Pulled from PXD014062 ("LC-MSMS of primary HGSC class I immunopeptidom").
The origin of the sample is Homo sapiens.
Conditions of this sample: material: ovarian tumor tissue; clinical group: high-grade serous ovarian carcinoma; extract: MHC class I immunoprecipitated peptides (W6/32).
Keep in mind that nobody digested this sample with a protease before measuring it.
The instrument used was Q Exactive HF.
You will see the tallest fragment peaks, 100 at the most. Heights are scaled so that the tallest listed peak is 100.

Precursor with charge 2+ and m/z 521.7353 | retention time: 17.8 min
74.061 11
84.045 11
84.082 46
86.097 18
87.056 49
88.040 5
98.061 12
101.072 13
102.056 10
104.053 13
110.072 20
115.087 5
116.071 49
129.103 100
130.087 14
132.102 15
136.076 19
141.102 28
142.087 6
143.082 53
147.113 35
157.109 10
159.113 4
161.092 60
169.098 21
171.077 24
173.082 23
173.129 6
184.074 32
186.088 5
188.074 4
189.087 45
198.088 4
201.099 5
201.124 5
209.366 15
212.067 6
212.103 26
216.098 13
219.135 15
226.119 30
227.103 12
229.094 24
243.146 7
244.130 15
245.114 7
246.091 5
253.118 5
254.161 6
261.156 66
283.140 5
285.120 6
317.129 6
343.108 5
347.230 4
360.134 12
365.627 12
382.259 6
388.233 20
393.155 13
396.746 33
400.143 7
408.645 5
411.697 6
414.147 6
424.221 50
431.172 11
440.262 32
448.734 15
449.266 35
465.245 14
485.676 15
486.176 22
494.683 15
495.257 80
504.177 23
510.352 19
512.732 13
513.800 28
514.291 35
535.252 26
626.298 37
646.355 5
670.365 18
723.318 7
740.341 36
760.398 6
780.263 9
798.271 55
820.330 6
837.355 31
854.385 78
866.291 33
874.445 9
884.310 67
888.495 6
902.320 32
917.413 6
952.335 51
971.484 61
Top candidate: STNNMAYNK
Assignment confidence: 99%
Other candidates: -
Formula: C42H67N13O16S | Explained intensity: 41% | Bond coverage: 7 of 8 | Source protein: PDZ and LIM domain protein 5 (PDLIM5, Q96HC4) | Residues: 119-127 | Measured neutral mass: 1041.456 Da | Stretches of unproven order: S1-T2
Peak assignments:
- 74.06: Imm-T
- 84.08: Imm-K-NH3
- 87.06: Imm-N
- 104.05: Imm-M
- 129.10: y1-H2O
- 130.09: y1-NH3
- 136.08: Imm-Y
- 147.11: y1
- 161.09: a2
- 171.08: b2-H2O
- 189.09: b2
- 243.15: y2-H2O
- 244.13: y2-NH3
- 261.16: y2
- 285.12: b3-H2O
- 317.13: int(NMA)
- 360.13: int(NNM)
- 400.14: b4-NH3
- 424.22: y3
- 431.17: int(NNMA)
- 495.26: y4
- 512.73: parent-H2O++
- 626.30: y5
- 723.32: y6-NH3
- 740.34: y6
- 837.36: y7-NH3
- 854.39: y7
Apparently also in the isolation window: APNNGQNKSL (2+, m/z 521.77): y1 132.10, b2 169.10, y2 219.14, b3 283.14, y3 347.23, y6 646.36, y7 760.40, y8 874.45